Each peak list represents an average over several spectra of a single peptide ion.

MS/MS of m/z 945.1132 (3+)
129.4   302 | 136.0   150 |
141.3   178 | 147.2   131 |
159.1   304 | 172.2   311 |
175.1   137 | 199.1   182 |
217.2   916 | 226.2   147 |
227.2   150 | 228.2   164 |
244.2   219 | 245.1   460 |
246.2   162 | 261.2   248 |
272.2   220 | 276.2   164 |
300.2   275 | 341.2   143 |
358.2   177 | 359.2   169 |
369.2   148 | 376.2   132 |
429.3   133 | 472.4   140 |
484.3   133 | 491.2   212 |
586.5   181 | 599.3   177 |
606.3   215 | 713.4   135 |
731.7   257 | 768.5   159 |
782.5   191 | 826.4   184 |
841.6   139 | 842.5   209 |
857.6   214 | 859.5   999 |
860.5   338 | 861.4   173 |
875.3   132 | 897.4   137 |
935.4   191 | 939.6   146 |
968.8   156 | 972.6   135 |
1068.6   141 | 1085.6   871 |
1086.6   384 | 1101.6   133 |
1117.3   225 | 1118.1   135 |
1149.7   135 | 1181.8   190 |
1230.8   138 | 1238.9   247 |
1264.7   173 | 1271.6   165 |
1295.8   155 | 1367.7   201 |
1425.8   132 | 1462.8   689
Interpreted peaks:
859.5: y(8)
217.2: a(2)
1085.6: y(10)
245.1: b(2)
1086.6: y(10) isotope
860.5: y(8) isotope
159.1: immonium W
261.2: y(2)
1238.9: y(21)²⁺
1117.3: y(19)²⁺
244.2: y(2)-NH3
606.3: y(5)
491.2: y(4)
1181.8: y(20)²⁺
826.4: y(21)³⁺
358.2: b(3) or y(3)-H2O
1271.6: y(11)
768.5: b(7)-H2O
227.2: b(2)-H2O
472.4: b(4)
713.4: b(12)²⁺
1149.7: b(10)
875.3: b(14)²⁺
376.2: y(3)
1425.8: b(12)
147.2: y(1)
Top hit: MLLNEGQIHLFEHWPEPGVDDDNK
Match probability: 0.99
Not ruled out: n/a
Theoretical neutral mass: 2832.3177 Da
Share of listed intensity explained: 51%
Order not shown by the fragments: M1-L2, G6-L10, F11-E12, P15-E16, P17-V19

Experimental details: Biological source: Zea mays. Fragmentation mode: HCD. Fragment masses are of low resolution, good to about 0.5 m/z.